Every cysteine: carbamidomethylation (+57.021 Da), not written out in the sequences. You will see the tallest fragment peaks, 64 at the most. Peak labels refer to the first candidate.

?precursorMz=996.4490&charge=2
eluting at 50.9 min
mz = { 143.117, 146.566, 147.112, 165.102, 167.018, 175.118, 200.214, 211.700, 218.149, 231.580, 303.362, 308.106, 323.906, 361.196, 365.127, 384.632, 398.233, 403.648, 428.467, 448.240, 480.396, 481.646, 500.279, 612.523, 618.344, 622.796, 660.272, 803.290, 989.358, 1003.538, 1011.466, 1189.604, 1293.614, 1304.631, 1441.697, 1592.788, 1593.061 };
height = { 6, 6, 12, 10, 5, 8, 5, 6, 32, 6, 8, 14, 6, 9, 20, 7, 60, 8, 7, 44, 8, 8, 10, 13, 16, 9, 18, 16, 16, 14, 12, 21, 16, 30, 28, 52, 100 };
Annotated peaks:
147.112: y1 +K
218.149: y2 +A
448.240: y4 +TE
618.344: y6 +GI
1003.538: y10
1189.604: y12 +AD
1304.631: y13 +D
1441.697: y14 +H
308.106: b2 +FC
365.127: b3 +G
803.290: b6 +WHD
989.358: b8 +AD
Top hit: FCGWHDADLSGQGITEAK
Estimated probability: 99%
Bonds covered: 10 of 17 | Neutral mass: 1990.883 Da | Residues the ladder does not order: F1-C2, A7-D8, L9-Q12, G13-I14, T15-E16

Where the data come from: Organism: Schistosoma mansoni. The digesting enzyme was trypsin. The experiment used Q Exactive HF as its mass spectrometer.